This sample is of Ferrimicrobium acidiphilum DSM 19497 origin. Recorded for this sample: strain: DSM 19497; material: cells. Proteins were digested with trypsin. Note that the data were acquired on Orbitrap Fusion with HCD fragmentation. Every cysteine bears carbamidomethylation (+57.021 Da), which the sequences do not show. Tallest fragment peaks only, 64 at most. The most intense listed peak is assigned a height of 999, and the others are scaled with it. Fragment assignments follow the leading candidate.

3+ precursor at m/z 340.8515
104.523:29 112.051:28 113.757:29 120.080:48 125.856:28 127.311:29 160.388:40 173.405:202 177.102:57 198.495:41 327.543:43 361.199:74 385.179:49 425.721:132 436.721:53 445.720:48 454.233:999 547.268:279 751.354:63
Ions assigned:
mz,ion
547.268,y5
425.721,y7(2+) +FR
454.233,y8(2+) +G
445.720,y8-NH3(2+)
361.199,internal-GFR
120.080,imm(F)
Rank 1: LGFRPGMSR
Posterior probability: 90%
Mods: none
Formula: C44H73N15O11S
Monoisotopic mass: 1019.5335 Da
Precursor error: -0.8 ppm
Share of listed intensity explained: 70%
Bond coverage: 3 of 8
Species: Ferrimicrobium acidiphilum
Precursor neutral mass: 1019.533 Da